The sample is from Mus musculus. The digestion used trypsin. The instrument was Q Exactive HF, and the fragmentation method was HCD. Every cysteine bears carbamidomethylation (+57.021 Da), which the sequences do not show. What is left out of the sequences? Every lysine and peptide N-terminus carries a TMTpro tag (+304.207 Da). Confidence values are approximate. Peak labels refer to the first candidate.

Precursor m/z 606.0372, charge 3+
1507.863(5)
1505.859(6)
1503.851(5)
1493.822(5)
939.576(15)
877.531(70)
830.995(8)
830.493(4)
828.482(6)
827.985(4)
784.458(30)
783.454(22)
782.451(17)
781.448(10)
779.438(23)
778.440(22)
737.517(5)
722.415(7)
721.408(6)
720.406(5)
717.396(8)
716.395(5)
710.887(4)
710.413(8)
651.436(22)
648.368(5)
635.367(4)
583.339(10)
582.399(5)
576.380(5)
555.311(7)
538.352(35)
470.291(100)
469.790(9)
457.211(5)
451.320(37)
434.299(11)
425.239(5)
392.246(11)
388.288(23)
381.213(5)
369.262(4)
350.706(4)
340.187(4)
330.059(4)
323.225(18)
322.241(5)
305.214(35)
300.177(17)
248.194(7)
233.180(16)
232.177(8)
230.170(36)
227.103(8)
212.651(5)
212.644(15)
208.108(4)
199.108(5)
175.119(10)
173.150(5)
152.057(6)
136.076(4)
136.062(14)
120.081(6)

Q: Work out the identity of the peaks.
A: 305.214 -> tag ion | 340.187 -> internal-PEL | 369.262 -> b1^2 | 451.320 -> y1 | 470.291 -> b3^2 | 538.352 -> y2 | 583.339 -> b5^2 | 651.436 -> y3 | 737.517 -> b1 | 877.531 -> y5 | 939.576 -> b3

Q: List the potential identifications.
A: KSDPELSK
Confidence in the match: 98%

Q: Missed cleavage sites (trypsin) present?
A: Yes; the enzyme missed 1, after K1.

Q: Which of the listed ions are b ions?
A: b1, b3 and b5.

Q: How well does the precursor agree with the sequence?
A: Referenced to the computed m/z of 606.0381, the error is -1.4 ppm.

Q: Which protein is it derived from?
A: Nipped-B-like protein (Nipbl, Q6KCD5), residues 603 to 610.